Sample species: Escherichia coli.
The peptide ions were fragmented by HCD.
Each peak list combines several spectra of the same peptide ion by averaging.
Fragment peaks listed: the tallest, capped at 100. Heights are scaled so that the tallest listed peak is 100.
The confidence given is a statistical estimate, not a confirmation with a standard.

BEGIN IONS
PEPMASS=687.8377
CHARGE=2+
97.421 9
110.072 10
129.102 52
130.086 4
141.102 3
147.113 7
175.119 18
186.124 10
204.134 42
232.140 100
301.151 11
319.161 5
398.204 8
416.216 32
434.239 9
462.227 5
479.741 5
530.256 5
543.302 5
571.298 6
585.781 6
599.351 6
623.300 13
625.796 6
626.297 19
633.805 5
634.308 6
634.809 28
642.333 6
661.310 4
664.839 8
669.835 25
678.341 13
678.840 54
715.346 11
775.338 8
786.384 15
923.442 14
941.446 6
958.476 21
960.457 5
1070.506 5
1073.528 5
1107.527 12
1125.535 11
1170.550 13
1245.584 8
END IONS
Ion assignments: 147.113 [y1 +K], 204.134 [y2 +G], 319.161 [y3 +D], 416.216 [y4 +P], 530.256 [y5 +N], 775.338 [y7 +NM], 186.124 [b2 +KG], 301.151 [b3 +D], 129.102 [y1-H2O], 130.086 [y1-NH3], 398.204 [y4-H2O], 941.446 [b8-H2O]
First choice: KGDLK[Carboxymethyl]NMNPDGK, very strong
Calculated mass: 1373.6609 Da | Explained intensity: 28% | Bond coverage: 8 of 11 | Protein match: Large ribosomal subunit assembly factor BipA (bipA, P0DTT0) | Location: 423-434 | Order not shown by the fragments: K1-G2, L4-K5, N6-M7